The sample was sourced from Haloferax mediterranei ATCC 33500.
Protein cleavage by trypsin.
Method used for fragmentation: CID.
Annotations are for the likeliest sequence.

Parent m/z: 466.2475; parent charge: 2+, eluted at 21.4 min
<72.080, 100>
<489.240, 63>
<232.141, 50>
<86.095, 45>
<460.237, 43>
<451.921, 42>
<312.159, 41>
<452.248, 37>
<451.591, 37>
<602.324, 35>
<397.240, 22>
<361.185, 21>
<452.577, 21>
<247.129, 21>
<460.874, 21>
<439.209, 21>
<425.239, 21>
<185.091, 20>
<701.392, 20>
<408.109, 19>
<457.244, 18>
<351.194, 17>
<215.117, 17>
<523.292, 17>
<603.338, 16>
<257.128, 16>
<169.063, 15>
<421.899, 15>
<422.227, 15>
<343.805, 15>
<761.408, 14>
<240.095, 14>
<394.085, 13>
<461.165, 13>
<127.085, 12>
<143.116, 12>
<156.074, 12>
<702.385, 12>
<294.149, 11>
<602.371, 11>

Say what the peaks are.
ion	m/z
y2 +GR	232.14
y3 +E	361.19
y4 +Q	489.24
y5 +L	602.32
y6 +V	701.39
y6^2+	351.19
y2-17	215.12
b3-18	312.16
b4-18	425.24
precursor-18^2+	457.24
imm. V	72.08
imm. L/I	86.10

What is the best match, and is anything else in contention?
- ETVLQEGR: near certain

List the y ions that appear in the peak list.
y2, y3, y4, y5 and y6.

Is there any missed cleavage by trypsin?
No, none.

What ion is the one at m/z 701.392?
The peak at m/z 701.392 is assigned to y6, which represents the last 6 residues (VLQEGR), charge 1+.

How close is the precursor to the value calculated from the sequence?
The calculated m/z comes out at 466.2458, for an error of +3.6 ppm.